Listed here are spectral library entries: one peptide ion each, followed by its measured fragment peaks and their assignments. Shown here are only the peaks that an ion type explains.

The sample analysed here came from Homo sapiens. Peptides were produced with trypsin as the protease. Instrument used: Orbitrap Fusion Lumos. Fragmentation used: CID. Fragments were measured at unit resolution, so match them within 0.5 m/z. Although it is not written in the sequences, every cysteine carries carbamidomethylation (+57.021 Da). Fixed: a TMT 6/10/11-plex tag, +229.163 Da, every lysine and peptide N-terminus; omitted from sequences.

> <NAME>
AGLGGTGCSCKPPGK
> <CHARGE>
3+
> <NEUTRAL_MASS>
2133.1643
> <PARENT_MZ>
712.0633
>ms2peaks
1) 301.18 7 <b1>
2) 363.16 41 <b7-H2O++>
3) 376.28 10 <y1>
4) 433.30 10 <y2>
5) 471.31 13 <b3>
6) 528.35 6 <b4>
7) 530.28 18 <y3>
8) 585.42 8 <b5>
9) 616.53 7 <y7++>
10) 627.44 100 <y4>
11) 628.41 51 <y4 iso1>
12) 686.39 11 <b6>
13) 687.59 6 <b6 iso1>
14) 743.39 5 <b7>
15) 754.36 37 <b11++>
16) 832.86 40 <y12++>
17) 917.42 4 <y14++>
18) 1150.57 5 <b10>
19) 1151.54 5 <b10 iso1>
20) 1507.70 4 <b11>
END
Chance of being right: 99%

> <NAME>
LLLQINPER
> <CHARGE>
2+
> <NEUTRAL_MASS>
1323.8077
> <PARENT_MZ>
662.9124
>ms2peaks
1) 315.23 15 <a1>
2) 343.22 49 <b1>
3) 384.18 26 <y3-NH3>
4) 401.18 19 <y3>
5) 428.36 7 <a2>
6) 456.31 50 <b2>
7) 498.28 21 <y4-NH3>
8) 515.24 24 <y4>
9) 569.39 51 <b3>
10) 628.38 27 <y5>
11) 629.51 7 <y5 iso1>
12) 654.06 48 <p-H2O++>
13) 697.48 53 <b4>
14) 698.46 5 <b4 iso1>
15) 739.37 7 <y6-NH3>
16) 756.42 49 <y6>
17) 782.55 15 <a5>
18) 810.57 49 <b5>
19) 869.51 79 <y7>
20) 870.47 5 <y7 iso1>
21) 924.60 86 <b6>
22) 925.46 8 <b6 iso1>
23) 982.60 100 <y8>
24) 983.49 5 <y8 iso1>
25) 1150.73 54 <b8>
26) 1151.71 5 <b8 iso1>
END
Chance of being right: 99%

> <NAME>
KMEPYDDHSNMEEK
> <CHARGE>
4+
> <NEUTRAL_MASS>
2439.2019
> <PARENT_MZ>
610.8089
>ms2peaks
1) 376.26 34 <y1>
2) 424.30 42 <b3++>
3) 492.37 37 <b8+++>
4) 505.34 61 <y2>
5) 506.15 15 <y2 iso1>
6) 521.35 53 <b9+++>
7) 552.30 15 <y7++>
8) 559.44 100 <a1>
9) 587.52 10 <b1>
10) 600.93 22 <y8-H2O++>
11) 616.34 6 <y3-H2O>
12) 634.36 61 <y3>
13) 635.30 9 <y3 iso1>
14) 646.10 57 <b12+++>
15) 669.48 93 <b7++>
16) 689.13 32 <b13+++>
17) 737.97 41 <b8++>
18) 765.43 32 <y4>
19) 766.40 6 <y4 iso1>
20) 781.54 11 <b9++>
21) 797.53 17 <y11++>
22) 838.50 7 <b10++>
23) 847.48 4 <b3>
24) 879.44 28 <y5>
25) 880.41 7 <y5 iso1>
26) 948.45 3 <y6-H2O>
27) 966.46 18 <y6>
28) 967.41 5 <y6 iso1>
END
Chance of being right: 99%

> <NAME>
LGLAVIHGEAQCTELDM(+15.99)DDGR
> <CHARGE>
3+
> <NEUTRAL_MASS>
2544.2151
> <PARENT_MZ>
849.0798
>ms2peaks
1) 347.08 6 <y3>
2) 467.27 31 <b7++>
3) 560.39 29 <b9++>
4) 584.38 11 <b4>
5) 595.88 24 <b10++>
6) 609.23 13 <y5>
7) 659.78 54 <b11++>
8) 683.39 37 <b5>
9) 724.26 11 <y6>
10) 739.88 18 <b12++>
11) 790.64 6 <b13++>
12) 796.59 44 <b6>
13) 797.56 10 <b6 iso1>
14) 837.19 18 <y7>
15) 875.32 9 <y15++>
16) 911.58 14 <b15++>
17) 933.55 10 <b7>
18) 966.50 8 <y8>
19) 969.00 25 <b16++>
20) 1067.52 16 <y9>
21) 1099.55 100 <b18++>
22) 1157.56 41 <b19++>
23) 1190.81 9 <b10>
24) 1227.47 25 <y10>
25) 1355.59 14 <y11>
26) 1426.43 8 <y12>
27) 1612.52 11 <y14>
END
Chance of being right: 99%

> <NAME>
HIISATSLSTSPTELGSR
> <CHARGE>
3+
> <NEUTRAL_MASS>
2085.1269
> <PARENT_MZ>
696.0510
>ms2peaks
1) 376.29 18 <b5++>
2) 432.20 6 <y4>
3) 518.04 59 <y10++>
4) 527.08 18 <b8++>
5) 570.60 36 <b9++>
6) 612.14 62 <b10-H2O++>
7) 655.33 22 <b11-H2O++>
8) 664.52 100 <b11++>
9) 759.36 46 <y7>
10) 760.37 27 <y7 iso1>
11) 846.41 33 <y8>
12) 884.91 14 <b15++>
13) 947.51 20 <y9>
14) 1034.49 19 <y10>
15) 1234.66 13 <y12>
16) 1235.62 7 <y12 iso1>
END
Chance of being right: 99%